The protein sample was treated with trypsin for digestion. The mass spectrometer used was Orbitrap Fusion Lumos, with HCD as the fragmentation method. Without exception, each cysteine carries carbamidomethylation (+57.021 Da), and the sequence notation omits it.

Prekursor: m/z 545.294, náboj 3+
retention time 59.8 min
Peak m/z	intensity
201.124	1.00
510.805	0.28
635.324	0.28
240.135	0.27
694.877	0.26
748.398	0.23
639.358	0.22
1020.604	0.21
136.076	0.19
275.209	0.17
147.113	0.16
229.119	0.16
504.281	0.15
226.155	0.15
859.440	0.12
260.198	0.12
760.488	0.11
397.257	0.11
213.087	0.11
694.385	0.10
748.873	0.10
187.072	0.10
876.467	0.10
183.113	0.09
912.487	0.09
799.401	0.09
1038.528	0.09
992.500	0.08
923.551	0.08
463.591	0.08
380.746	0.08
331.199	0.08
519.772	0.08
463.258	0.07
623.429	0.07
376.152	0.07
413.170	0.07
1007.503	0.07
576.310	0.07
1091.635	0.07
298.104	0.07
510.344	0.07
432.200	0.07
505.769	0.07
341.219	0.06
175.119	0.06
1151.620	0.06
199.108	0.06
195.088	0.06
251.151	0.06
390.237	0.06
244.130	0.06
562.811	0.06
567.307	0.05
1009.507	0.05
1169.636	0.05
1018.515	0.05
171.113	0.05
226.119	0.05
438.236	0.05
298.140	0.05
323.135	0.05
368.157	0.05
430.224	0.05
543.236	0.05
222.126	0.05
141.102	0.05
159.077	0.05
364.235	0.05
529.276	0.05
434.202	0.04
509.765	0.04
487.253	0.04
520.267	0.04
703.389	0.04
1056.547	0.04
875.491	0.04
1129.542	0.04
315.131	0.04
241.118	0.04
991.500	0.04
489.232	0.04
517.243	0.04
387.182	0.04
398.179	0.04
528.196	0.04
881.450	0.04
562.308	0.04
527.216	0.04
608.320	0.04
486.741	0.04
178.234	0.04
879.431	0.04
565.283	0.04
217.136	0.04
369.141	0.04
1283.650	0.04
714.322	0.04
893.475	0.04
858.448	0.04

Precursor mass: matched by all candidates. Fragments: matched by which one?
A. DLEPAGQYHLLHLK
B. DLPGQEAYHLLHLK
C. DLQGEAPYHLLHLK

C, peptide DLQGEAPYHLLHLK. b and y ions with a match: 10 for A, 11 for B and 15 for C.

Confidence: 99%
Fragment matches:
147.11,y1
260.20,y2
397.26,y3
510.34,y4
623.43,y5
760.49,y6
380.75,y6^2
923.55,y7
1020.60,y8
510.81,y8^2
1091.64,y9
639.36,y11^2
703.39,y12^2
229.12,b2
543.24,b5
694.39,y12-H2O^2
694.88,y12-NH3^2
201.12,a2
298.14,int EAP
315.13,int QGE
364.24,int HLL
136.08,immonium Y
Likely also present: EKPKPTPDYLMQLMNDKK, charge 4, m/z 544.78; its peaks: y2 275.21, y3 390.24, y4 504.28, y5 635.32, y7 876.47, b8 893.48, y8 1007.50, b9 1056.55, y10 1283.65